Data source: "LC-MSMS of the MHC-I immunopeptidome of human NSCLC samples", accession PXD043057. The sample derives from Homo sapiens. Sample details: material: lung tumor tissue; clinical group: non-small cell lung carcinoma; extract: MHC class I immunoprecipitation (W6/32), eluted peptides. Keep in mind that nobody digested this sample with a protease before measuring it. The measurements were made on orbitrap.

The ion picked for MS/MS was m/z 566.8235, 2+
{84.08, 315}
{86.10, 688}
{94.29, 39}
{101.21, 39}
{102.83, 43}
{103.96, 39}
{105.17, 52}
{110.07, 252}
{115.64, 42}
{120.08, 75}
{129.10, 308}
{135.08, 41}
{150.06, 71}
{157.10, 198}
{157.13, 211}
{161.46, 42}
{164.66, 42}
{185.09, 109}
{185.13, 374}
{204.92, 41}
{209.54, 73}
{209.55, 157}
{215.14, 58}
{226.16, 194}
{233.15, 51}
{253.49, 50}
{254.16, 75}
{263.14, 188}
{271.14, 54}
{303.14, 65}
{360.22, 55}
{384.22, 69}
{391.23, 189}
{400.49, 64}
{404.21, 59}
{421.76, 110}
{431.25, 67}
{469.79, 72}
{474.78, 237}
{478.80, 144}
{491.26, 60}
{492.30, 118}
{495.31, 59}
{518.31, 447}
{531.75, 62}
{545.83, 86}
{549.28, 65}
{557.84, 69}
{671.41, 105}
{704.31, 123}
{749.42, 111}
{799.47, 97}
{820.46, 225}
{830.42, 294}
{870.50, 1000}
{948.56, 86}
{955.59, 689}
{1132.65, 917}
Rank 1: SPKASSKLAIM - near certain, 99%
Mods: none
Chemical formula: C49H89N13O15S
Theoretical neutral mass: 1131.6322 Da
Mass error: +0.2 ppm
Matched intensity: 48%
Measured neutral mass: 1131.632 Da
Peak assignments: immonium K-17 84.08, immonium L/I 86.10, y1 150.06, a2 157.10, b2 185.09, y2 263.14, b4 384.22, b8-18^2 391.23, y9^2 474.78, b10^2 492.30, y7 749.42, b8 799.47, y8 820.46, b9 870.50, y9 948.56, precursor 1132.65